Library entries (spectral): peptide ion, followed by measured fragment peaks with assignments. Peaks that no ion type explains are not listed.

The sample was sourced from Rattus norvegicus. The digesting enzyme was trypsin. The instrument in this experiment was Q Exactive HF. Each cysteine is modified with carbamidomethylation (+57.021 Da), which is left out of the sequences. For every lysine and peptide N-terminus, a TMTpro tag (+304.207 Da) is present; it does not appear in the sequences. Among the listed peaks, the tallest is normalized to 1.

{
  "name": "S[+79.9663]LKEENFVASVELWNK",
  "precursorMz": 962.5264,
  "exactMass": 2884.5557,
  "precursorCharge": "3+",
  "m_z": [120.0807,305.2143,451.3194,565.3628,751.4415,864.5260,993.5692,1179.6649,1250.7062,1438.8177,1537.8873,1608.9243,1635.8621,1695.9529],
  "relInt": [0.38,0.41,1.00,0.54,0.62,0.36,0.36,0.27,0.22,0.48,0.59,0.45,0.23,0.45],
  "ann": ["imm F","whole tag","y1","y2","y3","y4","y5","y7","y8","b7-H3PO4","b8-H3PO4","b9-H3PO4","b8","b10-H3PO4"]
}
Estimated probability: 99%

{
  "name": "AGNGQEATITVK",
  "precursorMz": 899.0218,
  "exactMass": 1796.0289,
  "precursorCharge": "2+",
  "m_z": [305.2147,348.2569,376.2518,433.2730,451.3202,547.3160,550.3887,604.3376,651.4363,732.3964,764.5206,861.4385,865.5678,890.0164,932.4758,936.6050,1015.5134,1033.5240,1065.6486,1128.5958,1146.6079,1229.6443,1247.6562,1250.7316,1328.7123,1346.7247,1421.7944,1797.0367],
  "relInt": [0.05,0.02,0.09,0.02,0.18,0.05,0.08,0.02,0.17,0.07,0.07,0.12,0.07,0.07,0.10,0.07,0.04,0.13,0.04,0.06,0.11,0.04,0.09,0.03,0.06,0.05,0.05,1.00],
  "ann": ["whole tag","a1","b1","b2","y1","b3","y2","b4","y3","b5","y4","b6","y5","parent-H2O++","b7","y6","b8-H2O","b8","y7","b9-H2O","b9","b10-H2O","b10","y9","b11-H2O","b11","y11","parent"]
}
Estimated probability: 99%

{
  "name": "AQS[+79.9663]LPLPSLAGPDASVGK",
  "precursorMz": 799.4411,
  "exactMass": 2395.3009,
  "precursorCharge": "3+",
  "m_z": [167.0816,185.0921,213.0871,270.1088,280.1658,284.1247,298.1764,305.2147,341.1458,369.2132,376.2516,451.3203,504.3102,508.3418,573.3318,607.4104,686.4163,694.4425,765.4796,784.3925,880.5075,896.5530,966.5347,977.5602,994.5301,1034.5808,1105.6193,1193.7236,1264.7612,1321.7823,1402.7876],
  "relInt": [0.10,0.10,0.13,0.11,0.12,0.10,0.09,0.08,0.08,0.07,0.09,0.26,0.12,0.93,0.23,0.32,1.00,0.42,0.17,0.11,0.07,0.72,0.08,0.31,0.50,0.31,0.12,0.07,0.11,0.08,0.10],
  "ann": ["int PS-H2O","int PS","int PD","int GPD","int LPS-H2O","int PDA","int LPS","whole tag","int AGPD","int PSLA","b1","y1","b2","y2","b3-H3PO4","y3","b4-H3PO4","y4","y5","b4","y6","b6-H3PO4","a6","y7","b6","y8","y9","b9-H3PO4","b10-H3PO4","b11-H3PO4","y12"]
}
Estimated probability: 99%

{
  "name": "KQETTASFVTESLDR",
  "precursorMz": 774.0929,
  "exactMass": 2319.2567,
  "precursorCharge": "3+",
  "m_z": [120.0808,175.1190,305.2146,490.2625,720.3525,819.4204,966.4896,1053.5206,1095.6663,1124.5498,1196.7141,1225.6061,1267.7501,1326.6528,1354.7834,1455.6962,1501.8501,1583.7570,1600.9199,2320.2668],
  "relInt": [0.05,0.18,0.04,0.06,0.06,0.05,0.05,0.08,0.05,0.05,0.04,0.06,0.05,0.09,0.08,0.05,0.07,0.07,0.06,1.00],
  "ann": ["imm F","y1","whole tag","y4","y6","y7","y8","y9","b4","y10","b5","y11","b6","y12","b7","y13","b8","y14","b9","parent"]
}
Estimated probability: 99%

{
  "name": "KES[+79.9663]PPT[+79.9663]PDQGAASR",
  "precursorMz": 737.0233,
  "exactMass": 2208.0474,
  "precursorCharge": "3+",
  "m_z": [175.1187,305.2141,589.3046,783.3712,801.3835,866.5577,884.4220,935.5794,981.4730,1032.6317,1078.5277,1176.5029,1310.6993,2209.0564],
  "relInt": [0.14,0.10,0.50,0.08,0.82,0.13,0.16,1.00,0.11,0.08,0.34,0.07,0.19,0.08],
  "ann": ["y1","whole tag","y6","y8-H2O","y8","b2","y9-H3PO4","b3-H3PO4","y10-H3PO4","b4-H3PO4","y11-H3PO4","y11","b6-H3PO4","parent"]
}
Estimated probability: 99%